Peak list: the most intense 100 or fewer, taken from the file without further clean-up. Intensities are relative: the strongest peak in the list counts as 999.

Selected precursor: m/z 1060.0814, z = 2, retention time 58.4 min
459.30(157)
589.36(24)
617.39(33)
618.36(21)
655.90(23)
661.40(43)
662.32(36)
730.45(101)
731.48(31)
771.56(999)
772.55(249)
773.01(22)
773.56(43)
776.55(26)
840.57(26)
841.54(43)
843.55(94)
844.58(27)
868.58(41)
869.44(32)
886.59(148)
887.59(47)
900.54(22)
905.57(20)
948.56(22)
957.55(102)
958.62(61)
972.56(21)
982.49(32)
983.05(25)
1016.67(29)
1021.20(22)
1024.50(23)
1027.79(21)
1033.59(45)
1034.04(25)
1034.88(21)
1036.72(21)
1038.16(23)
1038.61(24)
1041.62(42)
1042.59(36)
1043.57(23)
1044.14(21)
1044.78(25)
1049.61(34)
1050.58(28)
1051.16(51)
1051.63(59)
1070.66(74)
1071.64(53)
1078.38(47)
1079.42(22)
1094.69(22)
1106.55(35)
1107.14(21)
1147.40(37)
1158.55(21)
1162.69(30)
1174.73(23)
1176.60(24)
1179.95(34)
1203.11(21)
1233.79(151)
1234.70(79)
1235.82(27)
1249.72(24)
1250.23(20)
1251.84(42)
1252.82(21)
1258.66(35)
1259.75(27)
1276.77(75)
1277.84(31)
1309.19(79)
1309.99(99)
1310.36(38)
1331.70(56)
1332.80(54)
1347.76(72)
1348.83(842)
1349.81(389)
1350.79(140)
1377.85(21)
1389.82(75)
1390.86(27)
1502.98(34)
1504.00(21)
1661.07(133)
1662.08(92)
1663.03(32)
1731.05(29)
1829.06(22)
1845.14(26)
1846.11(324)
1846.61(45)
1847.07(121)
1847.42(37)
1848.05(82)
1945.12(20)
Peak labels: 771.56 = y7, 886.59 = y8 +N[Deamidated], 1049.61 = y9 +Y, 1162.69 = y10 +L, 1276.77 = y11 +N, 1389.82 = y12 +L, 1502.98 = y13 +I, 1661.07 = y15 +GT, 459.30 = b2 +[TMT6plex]-ND, 617.39 = b4 +GT, 730.45 = b5 +I, 843.55 = b6 +L, 957.55 = b7 +N, 1070.66 = b8 +L, 1233.79 = b9 +Y, 1348.83 = b10 +N[Deamidated], 1731.05 = b14, 1846.11 = b15 +D, 1945.12 = b16 +V, 868.58 = y8-H2O, 1258.66 = y11-H2O, 1331.70 = b10-NH3, 1829.06 = b15-NH3, 589.36 = a4, 1051.16 = p-H2O²⁺, 731.48 = b5 isotope, 772.55 = y7 isotope, 844.58 = b6 isotope, 887.59 = y8 isotope, 958.62 = b7 isotope, 1050.58 = y9 isotope, 1071.64 = b8 isotope, 1234.70 = b9 isotope, 1277.84 = y11 isotope, 1332.80 = b10-NH3 isotope, 1349.81 = b10 isotope, 1390.86 = y12 isotope, 1504.00 = y13 isotope, 1662.08 = y15 isotope
Match: [TMT6plex]-NDGTILNLYN[Deamidated]GLVLDVR
ID confidence: very strong, 98%
Modified residues: a TMT 6/10/11-plex tag on the N-terminus and deamidation on N10
Elemental formula: C91[13C]4H156N23[15N]O30
Calculated monoisotopic mass: 2118.1524 Da
Precursor error: -1.9 ppm
Intensity explained: 69%
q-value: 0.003
Neutral mass: 2118.148 Da
Residues the ladder does not order: N1-D2, G3-T4, G11-L14

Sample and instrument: Experimental condition: organism: Mus musculus; material: cerebral cortex; time: adult; extract: N-glycopeptides (HILIC and multi-lectin enrichment, PNGase F deglycosylated); fraction: 11. Peptides were generated by digestion with trypsin. Acquired on Orbitrap Fusion Lumos with CID. Fragments were measured at unit resolution, so match them within 0.5 m/z.